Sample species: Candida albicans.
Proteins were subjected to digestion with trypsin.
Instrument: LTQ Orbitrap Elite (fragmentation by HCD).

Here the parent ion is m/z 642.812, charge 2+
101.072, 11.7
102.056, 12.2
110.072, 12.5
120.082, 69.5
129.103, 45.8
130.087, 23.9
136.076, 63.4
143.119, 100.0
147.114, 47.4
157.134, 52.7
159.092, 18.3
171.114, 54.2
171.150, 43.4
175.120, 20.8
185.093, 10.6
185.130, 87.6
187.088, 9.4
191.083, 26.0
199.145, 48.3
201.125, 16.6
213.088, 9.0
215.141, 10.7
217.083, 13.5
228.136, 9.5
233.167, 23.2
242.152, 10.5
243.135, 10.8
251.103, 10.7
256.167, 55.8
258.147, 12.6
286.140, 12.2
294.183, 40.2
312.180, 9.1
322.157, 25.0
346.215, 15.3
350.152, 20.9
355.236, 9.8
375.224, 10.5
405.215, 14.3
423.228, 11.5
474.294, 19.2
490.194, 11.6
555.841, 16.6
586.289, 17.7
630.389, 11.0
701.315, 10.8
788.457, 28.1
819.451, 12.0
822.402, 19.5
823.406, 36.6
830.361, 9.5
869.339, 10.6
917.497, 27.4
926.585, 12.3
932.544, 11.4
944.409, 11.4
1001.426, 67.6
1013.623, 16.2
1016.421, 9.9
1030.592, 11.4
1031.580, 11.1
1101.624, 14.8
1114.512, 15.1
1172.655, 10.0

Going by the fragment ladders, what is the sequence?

The uncharged mass of the precursor at m/z 642.812 (2+) is 1283.609 Da.

Beginning at water plus a proton (19.018), read the y ions from the C-terminus:
y1 147.114: +128.096 = K
y2 294.183: +147.069 = F
y3 423.228: +129.045 = E
y4 586.289: +163.061 = Y
y5 701.315: +115.026 = D
y6 830.361: +129.046 = E
y7 944.409: +114.048 = N
y8 1001.426: +57.017 = G
y9 1114.512: +113.086 = L/I
From: last y ion; to: whole peptide (MH+); difference: 170.10 = a gap consistent with A + V, or G + L/I

These steps get as far as [170.10 Da]LGNEDYEFK, leaving the gaps open. Each L may be isoleucine.

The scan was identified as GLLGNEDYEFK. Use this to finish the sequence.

GL weighs 170.106, for the gap of 170.10.
Its calculated mass is 1283.603 Da, and the precursor gives 1283.609.

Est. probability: 99%
Assignments:
ion	m/z
E immonium	102.056
F immonium	120.082
y1-18	129.103
y1-17	130.087
Y immonium	136.076
a2	143.119
y1	147.114
b2	171.114
y2	294.183
y3-18	405.215
y3	423.228
y4	586.289
y5	701.315
y6	830.361
y7	944.409
y8	1001.426
y9	1114.512
Looks chimeric with: IAALESAGVVVEK, 2+, precursor 643.37. Ions: b2 185.130, b3 256.167, y3 375.224, y4 474.294, y6 630.389, y8 788.457, y9 917.497, y11 1101.624, y12 1172.655